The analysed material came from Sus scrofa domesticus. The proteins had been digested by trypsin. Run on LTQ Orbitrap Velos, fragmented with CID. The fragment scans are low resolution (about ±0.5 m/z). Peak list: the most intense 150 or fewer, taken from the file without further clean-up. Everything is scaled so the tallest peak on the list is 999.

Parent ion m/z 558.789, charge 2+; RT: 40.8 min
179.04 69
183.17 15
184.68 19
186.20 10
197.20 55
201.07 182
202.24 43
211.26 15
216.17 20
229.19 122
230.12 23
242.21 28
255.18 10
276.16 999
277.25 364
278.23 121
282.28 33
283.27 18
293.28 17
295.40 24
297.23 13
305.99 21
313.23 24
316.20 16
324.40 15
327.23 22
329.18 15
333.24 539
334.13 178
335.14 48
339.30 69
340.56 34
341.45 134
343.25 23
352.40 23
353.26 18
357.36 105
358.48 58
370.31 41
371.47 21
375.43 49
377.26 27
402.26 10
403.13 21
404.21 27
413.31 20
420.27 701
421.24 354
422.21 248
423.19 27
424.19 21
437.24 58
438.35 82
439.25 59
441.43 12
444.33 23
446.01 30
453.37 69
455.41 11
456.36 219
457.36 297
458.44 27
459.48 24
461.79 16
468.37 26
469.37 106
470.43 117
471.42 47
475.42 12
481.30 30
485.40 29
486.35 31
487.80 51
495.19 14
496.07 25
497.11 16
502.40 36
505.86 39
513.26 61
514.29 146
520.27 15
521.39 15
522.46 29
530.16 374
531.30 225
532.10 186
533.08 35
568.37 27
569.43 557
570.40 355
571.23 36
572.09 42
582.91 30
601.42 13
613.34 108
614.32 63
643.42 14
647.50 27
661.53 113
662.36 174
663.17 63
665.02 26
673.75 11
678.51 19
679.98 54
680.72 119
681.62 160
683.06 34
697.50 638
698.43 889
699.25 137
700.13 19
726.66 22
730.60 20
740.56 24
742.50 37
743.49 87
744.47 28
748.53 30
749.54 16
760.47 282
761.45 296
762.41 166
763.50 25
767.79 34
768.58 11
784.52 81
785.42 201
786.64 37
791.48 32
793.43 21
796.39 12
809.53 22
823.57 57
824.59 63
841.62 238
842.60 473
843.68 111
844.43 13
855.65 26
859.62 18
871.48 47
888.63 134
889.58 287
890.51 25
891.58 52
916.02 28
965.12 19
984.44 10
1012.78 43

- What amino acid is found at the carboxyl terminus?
  Cysteine (C)

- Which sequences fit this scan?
  - DIKVIQSGPC[+57.0215], 0.99

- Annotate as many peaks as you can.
  179.04 y1, 276.16 y2, 333.24 y3, 420.27 y4, 661.53 y6, 760.47 y7, 888.63 y8, 229.19 b2, 357.36 b3, 456.36 b4, 569.43 b5, 697.50 b6, 784.52 b7, 841.62 b8, 742.50 y7-H2O, 871.48 y8-NH3, 339.30 b3-H2O, 438.35 b4-H2O, 823.57 b8-H2O, 824.59 b8-NH3, 201.07 a2

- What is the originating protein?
  Serine protease inhibitor Kazal-type 1 (SPINK2, A0A4X1TSF7), residues 76 to 85; the same sequence is also encoded elsewhere (other genes: 1).

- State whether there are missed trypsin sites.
  missed=1; after K3.

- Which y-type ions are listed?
  y1, y2, y3, y4, y6, y7 and y8.

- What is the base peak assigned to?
  You are looking at y2 at m/z 276.16, which corresponds to the last 2 residues (PC), charge 1+.